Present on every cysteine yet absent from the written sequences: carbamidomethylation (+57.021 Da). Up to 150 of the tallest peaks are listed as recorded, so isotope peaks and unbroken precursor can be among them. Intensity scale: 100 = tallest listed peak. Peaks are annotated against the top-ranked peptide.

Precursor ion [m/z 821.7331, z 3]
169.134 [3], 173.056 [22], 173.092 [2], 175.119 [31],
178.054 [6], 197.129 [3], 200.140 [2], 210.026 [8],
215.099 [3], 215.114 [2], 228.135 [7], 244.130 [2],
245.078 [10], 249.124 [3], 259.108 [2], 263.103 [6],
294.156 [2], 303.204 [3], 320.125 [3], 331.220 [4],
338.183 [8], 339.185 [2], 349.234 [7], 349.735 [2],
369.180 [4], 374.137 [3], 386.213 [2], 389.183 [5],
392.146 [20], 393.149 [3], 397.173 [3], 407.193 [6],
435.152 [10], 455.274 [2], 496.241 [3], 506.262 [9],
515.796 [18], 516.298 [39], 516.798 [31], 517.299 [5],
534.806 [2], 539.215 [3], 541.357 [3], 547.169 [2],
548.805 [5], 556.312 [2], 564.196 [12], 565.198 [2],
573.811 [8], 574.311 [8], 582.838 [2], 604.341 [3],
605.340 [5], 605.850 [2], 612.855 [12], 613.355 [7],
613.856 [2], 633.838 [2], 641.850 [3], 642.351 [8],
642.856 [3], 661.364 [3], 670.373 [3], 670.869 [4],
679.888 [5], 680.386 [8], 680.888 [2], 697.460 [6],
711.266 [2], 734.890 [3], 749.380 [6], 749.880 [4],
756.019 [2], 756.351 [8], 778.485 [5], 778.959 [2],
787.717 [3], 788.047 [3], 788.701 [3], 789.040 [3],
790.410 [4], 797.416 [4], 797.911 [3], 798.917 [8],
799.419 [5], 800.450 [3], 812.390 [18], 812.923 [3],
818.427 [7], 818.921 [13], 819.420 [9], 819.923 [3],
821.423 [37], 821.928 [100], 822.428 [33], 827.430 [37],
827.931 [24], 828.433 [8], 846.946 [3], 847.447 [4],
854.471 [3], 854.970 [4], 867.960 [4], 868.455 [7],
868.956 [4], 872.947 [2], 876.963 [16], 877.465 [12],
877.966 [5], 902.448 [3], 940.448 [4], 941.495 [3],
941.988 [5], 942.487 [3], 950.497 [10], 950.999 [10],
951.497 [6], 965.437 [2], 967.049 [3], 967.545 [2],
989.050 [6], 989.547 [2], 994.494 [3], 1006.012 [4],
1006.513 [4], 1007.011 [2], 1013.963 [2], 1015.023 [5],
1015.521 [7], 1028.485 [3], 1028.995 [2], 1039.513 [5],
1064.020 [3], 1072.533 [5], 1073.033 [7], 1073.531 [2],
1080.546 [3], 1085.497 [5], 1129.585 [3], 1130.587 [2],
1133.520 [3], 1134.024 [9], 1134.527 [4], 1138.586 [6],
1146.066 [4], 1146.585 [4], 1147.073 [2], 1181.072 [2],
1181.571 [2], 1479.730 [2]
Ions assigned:
175.119: y1
331.220: y2
541.357: y4
697.460: y5
349.234: y5^2
455.274: y7^2
556.312: y9^2
612.855: y10^2
670.373: y11^2
734.890: y12^2
798.917: y13^2
827.430: y14^2
876.963: y15^2
950.497: y16^2
1015.023: y17^2
1072.533: y18^2
1146.066: y19^2
173.056: b1
320.125: b2
435.152: b3
564.196: b4
711.266: b5
604.341: y10-17^2
661.364: y11-18^2
790.410: y13-17^2
818.427: y14-18^2
818.921: y14-17^2
867.960: y15-18^2
868.455: y15-17^2
941.495: y16-18^2
941.988: y16-17^2
1006.012: y17-18^2
1064.020: y18-17^2
245.078: int DE
263.103: int FD
374.137: int FDE-18
392.146: int FDE
539.215: int FDEF
349.735: y5^2 iso1
393.149: int FDE iso1
565.198: b4 iso1
613.355: y10^2 iso1
613.856: y10^2 iso2
670.869: y11^2 iso1
799.419: y13^2 iso1
819.420: y14-17^2 iso1
819.923: y14-17^2 iso2
827.931: y14^2 iso1
828.433: y14^2 iso2
868.956: y15-17^2 iso1
877.465: y15^2 iso1
877.966: y15^2 iso2
942.487: y16-17^2 iso1
950.999: y16^2 iso1
951.497: y16^2 iso2
1006.513: y17-18^2 iso1
1007.011: y17-18^2 iso2
1015.521: y17^2 iso1
1073.033: y18^2 iso1
1073.531: y18^2 iso2
Candidate: [+43.0058]-EFDEFVGQEDIMAPDRPLRR
Confidence: 0.90
Theoretical neutral mass: 2462.1649 Da; Precursor mass error: +5.1 ppm; Cleavages seen: 16 of 19; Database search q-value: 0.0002; Source protein: Replication-associated recombination protein A (rarA, A0A0S4KUE5)

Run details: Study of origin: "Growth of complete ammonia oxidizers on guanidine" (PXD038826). The sample material stems from Candidatus Nitrospira inopinata. The protease used was trypsin. The peptide ions were fragmented by HCD; the mass spectrometer was Q Exactive HF.